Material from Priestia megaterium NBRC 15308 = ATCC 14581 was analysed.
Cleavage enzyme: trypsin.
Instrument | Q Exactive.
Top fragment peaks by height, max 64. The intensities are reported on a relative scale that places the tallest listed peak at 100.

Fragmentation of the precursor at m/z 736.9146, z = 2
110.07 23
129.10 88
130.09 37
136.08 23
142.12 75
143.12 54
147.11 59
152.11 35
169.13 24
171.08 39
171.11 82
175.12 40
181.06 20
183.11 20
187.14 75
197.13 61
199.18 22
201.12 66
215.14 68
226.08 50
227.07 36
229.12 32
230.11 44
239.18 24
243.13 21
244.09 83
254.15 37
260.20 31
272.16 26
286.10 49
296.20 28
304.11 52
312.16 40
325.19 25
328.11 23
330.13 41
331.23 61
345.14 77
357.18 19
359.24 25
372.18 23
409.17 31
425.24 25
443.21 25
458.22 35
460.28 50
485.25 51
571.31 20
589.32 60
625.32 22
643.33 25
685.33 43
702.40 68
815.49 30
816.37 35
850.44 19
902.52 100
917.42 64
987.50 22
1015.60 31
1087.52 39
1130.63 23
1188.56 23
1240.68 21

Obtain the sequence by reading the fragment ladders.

Given a precursor m/z of 736.9146 and a charge of 2+, the neutral mass equals 1471.815 Da.

The y ladder begins at 19.018 (water plus a proton) and is read from the C-terminus:
y1 147.11: +128.09 = K
y2 260.20: +113.09 = L/I
y3 331.23: +71.03 = A
y4 460.28: +129.05 = E
y5 589.32: +129.04 = E
y6 702.40: +113.08 = L/I
y7 815.49: +113.09 = L/I
y8 902.52: +87.03 = S
y9 1015.60: +113.08 = L/I
y10 1130.63: +115.03 = D
Step from the last y ion to MH+: 342.19 = a gap that may be R + W (this step gives no order)

For the b series, read from the N-terminus and start from a proton (1.007):
b2 215.14: +214.13 = a gap that may be L/I + T (this step gives no order)
b4 458.22: +243.08 = a gap that may be D + Q, or E + N (this step gives no order)
b5 571.31: +113.09 = L/I

Given the precursor mass, the b ion at 215.14 and the y ion at 1130.63 break bonds that are 128.06 apart: Q

Combined: [gap 214.13]QDLSLLEEALK. These steps give only the mass of each gap. Any L could be I.

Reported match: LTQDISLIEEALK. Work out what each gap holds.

214.13 = LT (calculated 214.132)
Whole peptide: calculated 1471.813 Da, measured 1471.815.

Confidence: firm, 99%
Peak assignments: y1-H2O 129.10; y1-NH3 130.09; y1 147.11; a2 187.14; b2-H2O 197.13; b2 215.14; y2 260.20; b3-H2O 325.19; int. EEA 330.13; y3 331.23; int. TQD 345.14; int. QDI 357.18; int. IEE 372.18; b4 458.22; y4 460.28; b5 571.31; y5 589.32; y6 702.40; y7 815.49; y8 902.52; y9 1015.60; y10 1130.63; y11-H2O 1240.68